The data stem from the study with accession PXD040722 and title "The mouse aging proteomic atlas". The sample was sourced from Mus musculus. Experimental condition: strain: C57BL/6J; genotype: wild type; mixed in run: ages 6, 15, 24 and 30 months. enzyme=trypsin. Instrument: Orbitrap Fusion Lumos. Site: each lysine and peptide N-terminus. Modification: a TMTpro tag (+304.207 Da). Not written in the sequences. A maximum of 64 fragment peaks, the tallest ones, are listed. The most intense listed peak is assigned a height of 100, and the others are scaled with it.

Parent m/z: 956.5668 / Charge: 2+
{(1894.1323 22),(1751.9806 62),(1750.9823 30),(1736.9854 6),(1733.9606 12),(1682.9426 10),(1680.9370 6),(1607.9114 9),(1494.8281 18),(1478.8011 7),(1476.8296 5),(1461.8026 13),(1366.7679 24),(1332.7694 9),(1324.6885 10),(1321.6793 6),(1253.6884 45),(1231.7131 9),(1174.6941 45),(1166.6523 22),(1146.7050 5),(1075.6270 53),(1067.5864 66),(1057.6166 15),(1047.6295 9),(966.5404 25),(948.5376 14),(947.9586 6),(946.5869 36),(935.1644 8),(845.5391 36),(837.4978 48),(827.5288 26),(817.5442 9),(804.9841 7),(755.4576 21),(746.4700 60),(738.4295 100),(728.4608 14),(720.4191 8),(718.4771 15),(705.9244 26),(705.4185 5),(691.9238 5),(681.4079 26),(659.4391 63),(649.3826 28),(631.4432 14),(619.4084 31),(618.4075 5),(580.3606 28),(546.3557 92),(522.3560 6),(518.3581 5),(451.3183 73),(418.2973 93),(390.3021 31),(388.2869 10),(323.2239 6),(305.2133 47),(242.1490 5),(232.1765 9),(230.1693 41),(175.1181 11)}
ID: LQLSVTEVGTEK (99%)
Mass error: +0.9 ppm
Share of listed intensity explained: 75%
Taxon: Mus musculus
Precursor neutral mass: 1911.119 Da
Ion assignments: 242.1490 is int. QL; 305.2133 is whole tag; 390.3021 is a1+; 418.2973 is b1+; 451.3183 is y1+; 518.3581 is a2+; 546.3557 is b2+; 580.3606 is y2+; 631.4432 is a3+; 659.4391 is b3+; 681.4079 is y3+; 718.4771 is a4+; 720.4191 is y4-H2O+; 728.4608 is b4-H2O+; 738.4295 is y4+; 746.4700 is b4+; 817.5442 is a5+; 827.5288 is b5-H2O+; 837.4978 is y5+; 845.5391 is b5+; 946.5869 is b6+; 948.5376 is y6-H2O+; 966.5404 is y6+; 1047.6295 is a7+; 1057.6166 is b7-H2O+; 1067.5864 is y7+; 1075.6270 is b7+; 1146.7050 is a8+; 1166.6523 is y8+; 1174.6941 is b8+; 1231.7131 is b9+; 1253.6884 is y9+; 1332.7694 is b10+; 1366.7679 is y10+; 1461.8026 is b11+; 1476.8296 is y11-H2O+; 1494.8281 is y11+